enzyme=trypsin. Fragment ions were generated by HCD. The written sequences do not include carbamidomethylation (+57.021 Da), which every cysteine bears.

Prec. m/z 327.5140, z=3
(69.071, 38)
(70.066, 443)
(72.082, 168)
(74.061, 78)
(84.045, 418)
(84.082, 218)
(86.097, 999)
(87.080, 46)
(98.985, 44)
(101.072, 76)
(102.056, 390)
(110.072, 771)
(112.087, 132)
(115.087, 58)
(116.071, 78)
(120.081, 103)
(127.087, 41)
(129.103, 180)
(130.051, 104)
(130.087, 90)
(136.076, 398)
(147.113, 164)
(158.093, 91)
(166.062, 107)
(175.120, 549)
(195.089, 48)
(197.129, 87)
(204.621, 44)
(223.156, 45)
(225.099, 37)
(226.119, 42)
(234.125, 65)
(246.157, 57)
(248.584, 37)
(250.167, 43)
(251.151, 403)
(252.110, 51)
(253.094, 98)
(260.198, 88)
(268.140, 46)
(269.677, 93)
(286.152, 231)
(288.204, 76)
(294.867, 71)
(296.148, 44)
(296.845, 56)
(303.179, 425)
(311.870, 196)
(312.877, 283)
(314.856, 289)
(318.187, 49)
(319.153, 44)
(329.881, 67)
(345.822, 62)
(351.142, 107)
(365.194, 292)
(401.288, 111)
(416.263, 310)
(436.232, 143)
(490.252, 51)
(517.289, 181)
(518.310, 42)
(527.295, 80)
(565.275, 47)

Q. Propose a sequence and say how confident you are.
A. {"IHNAELQR": "secure, 99%"}

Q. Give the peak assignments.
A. 84.05 = Imm-E-H2O, 86.10 = Imm-L/I, 101.07 = Imm-Q, 102.06 = Imm-E, 110.07 = Imm-H, 112.09 = Imm-R-NH3, 158.09 = y1-NH3, 175.12 = y1, 223.16 = a2, 251.15 = b2, 252.11 = int(HN), 286.15 = y2-NH3, 303.18 = y2, 365.19 = b3, 416.26 = y3, 436.23 = b4, 527.30 = y4-H2O, 565.28 = b5

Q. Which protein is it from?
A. Aspartate--tRNA ligase, mitochondrial (DARS2, Q6PI48), residues 543 to 550.

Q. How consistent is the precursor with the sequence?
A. Using the theoretical m/z of 327.5139, one obtains an error of +0.2 ppm.